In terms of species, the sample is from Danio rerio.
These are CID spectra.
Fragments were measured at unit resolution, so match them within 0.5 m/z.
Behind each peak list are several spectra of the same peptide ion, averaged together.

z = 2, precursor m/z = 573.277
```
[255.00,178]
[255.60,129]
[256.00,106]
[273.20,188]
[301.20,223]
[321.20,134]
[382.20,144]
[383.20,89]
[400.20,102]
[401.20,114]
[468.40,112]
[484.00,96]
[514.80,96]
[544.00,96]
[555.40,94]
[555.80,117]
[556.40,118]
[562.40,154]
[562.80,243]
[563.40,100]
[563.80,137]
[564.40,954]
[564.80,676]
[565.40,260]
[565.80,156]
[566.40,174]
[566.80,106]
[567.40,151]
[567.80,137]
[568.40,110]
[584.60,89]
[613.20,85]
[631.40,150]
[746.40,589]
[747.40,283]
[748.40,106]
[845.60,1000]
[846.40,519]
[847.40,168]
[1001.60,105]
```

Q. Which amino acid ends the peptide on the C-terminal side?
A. Lysine, i.e. K.

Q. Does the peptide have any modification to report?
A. None.

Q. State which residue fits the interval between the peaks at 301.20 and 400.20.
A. Difference 99.00, in line with valine (V) (residue mass 99.07).

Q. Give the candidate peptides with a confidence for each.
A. GSGVVDYFSSK
Estimated confidence: 0.99
Next best: -

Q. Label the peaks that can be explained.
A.
mz,ion
321.20,y_3
468.40,y_4
631.40,y_5
746.40,y_6
845.60,y_7
1001.60,y_9
301.20,b_4
400.20,b_5
382.20,b_5-H2O
273.20,a_4
564.40,prec-H2O++
747.40,y_6 isotope
846.40,y_7 isotope

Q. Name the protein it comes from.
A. SUMO-activating enzyme subunit 1 (sae1, Q6IQS6), residues 338 to 348.

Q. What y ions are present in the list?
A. y3, y4, y5, y6, y7 and y9.

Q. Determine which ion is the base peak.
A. Ion y_7 is the peak at m/z 845.60: the last 7 residues (VDYFSSK), charge 1+.

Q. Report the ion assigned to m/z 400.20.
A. The signal at m/z 400.20 corresponds to b_5, namely the first 5 residues (GSGVV), charge 1+.